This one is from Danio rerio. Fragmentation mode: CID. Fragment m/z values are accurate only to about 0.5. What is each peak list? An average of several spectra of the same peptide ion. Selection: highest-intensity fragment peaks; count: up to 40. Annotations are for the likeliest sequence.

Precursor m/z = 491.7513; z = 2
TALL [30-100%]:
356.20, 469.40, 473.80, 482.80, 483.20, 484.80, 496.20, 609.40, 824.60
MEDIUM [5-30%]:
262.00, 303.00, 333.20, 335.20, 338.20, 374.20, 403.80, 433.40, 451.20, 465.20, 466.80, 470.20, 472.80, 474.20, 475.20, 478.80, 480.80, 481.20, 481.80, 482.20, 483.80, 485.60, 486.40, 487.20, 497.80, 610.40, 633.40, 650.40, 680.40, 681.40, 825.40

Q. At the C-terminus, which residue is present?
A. R = arginine.

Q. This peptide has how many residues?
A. Number of residues: 10.

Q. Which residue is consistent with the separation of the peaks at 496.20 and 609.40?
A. They sit 113.20 apart, and that matches leucine or isoleucine (L/I) (residue mass 113.08).

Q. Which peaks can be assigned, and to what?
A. 333.20 y3, 356.20 b5-H2O, 374.20 b5, 482.80 prec-H2O(2+), 487.20 b6, 496.20 y4, 609.40 y5, 610.40 y5 13C, 650.40 b7, 680.40 y6, 824.60 y8, 825.40 y8 13C

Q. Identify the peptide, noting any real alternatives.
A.
* SAGSAIYASR	firm, 99%